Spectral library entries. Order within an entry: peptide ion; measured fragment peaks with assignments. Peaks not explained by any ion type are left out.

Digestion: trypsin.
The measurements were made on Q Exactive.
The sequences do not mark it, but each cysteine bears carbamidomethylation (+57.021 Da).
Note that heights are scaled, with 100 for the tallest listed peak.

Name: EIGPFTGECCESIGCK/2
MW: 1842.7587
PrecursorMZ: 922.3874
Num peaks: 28
127.09 37 internal GP-CO
129.10 26 y1-H2O
130.09 8 y1-NH3
147.11 27 y1
155.08 45 internal GP
201.12 6 internal SI
215.14 47 a2
217.13 49 internal PF-CO
225.12 25 b2-H2O
243.13 23 b2
245.13 21 internal PF
302.15 12 internal GPF
307.14 21 y2
346.18 7 internal PFT
364.16 90 y3
379.20 11 b4-H2O
403.20 12 internal GPFT
477.25 11 y4
564.28 35 y5
693.33 6 y6
792.32 7 y14-H2O(2+)
853.35 9 y7
1013.38 33 y8
1125.39 7 y9-NH3
1142.43 10 y9
1199.45 100 y10
1300.50 70 y11
1601.63 9 y14
Assignment confidence: near certain, 99%

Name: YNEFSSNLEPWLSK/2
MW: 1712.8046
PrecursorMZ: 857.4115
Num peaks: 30
120.08 27 imm. F
129.10 26 y1-H2O
130.09 4 y1-NH3
136.08 100 imm. Y
147.11 17 y1
159.09 5 imm. W
201.12 4 internal LS
216.10 4 internal NE-CO
216.13 3 y2-H2O
226.08 4 internal NE-H2O
234.14 29 y2
244.09 21 internal NE
250.12 6 a2
256.14 7 internal PW-CO
261.09 25 b2-NH3
278.11 49 b2
284.14 13 internal PW
289.11 3 internal SSN
347.23 20 y3
390.13 12 b3-NH3
397.22 12 internal PWL
407.16 34 b3
533.31 4 y4
612.35 4 y5-H2O
630.36 79 y5
759.40 4 y6
1073.56 6 y9
1160.59 12 y10
1161.60 13 y10 isotope
1436.69 4 y12
Assignment confidence: near certain, 99%